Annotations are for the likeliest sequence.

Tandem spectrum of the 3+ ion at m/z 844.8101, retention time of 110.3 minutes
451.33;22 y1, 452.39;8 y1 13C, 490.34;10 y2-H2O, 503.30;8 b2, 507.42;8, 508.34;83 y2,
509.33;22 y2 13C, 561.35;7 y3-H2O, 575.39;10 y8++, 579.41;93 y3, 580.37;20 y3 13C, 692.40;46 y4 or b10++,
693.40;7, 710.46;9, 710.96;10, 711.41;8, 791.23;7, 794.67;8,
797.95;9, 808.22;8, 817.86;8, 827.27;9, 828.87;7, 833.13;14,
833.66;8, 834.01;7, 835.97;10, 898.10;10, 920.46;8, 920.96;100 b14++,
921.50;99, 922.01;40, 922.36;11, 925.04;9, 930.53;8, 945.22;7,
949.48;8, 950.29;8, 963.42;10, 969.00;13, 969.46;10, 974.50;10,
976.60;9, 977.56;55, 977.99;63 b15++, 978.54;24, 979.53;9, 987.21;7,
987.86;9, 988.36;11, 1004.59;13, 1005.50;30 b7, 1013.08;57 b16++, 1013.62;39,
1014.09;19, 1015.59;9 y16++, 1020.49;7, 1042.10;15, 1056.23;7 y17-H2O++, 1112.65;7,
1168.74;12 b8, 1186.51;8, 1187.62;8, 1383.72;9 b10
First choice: [TMTpro]-VVSQSSIYSQTENLIAGK[TMTpro]
Confidence in the match: good, 90%
Other contenders: none in contention
Molecular formula: C99[13C]14H188N24[15N]4O36
Bonds covered: 8 of 17
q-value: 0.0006
Order not fixed by the main ion series: V1-V2, S3-I7, S9-Q10, T11-L14

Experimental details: Taxon: Macaca mulatta. Experimental condition: run type: fraction series; material: seminal fluid; mixed conditions: pre-THC, moderate THC, heavy THC and post-discontinuation samples plus pooled reference. Cleaved with trypsin. The instrument in this experiment was Orbitrap Fusion. Fragments were measured at unit resolution, so match them within 0.5 m/z.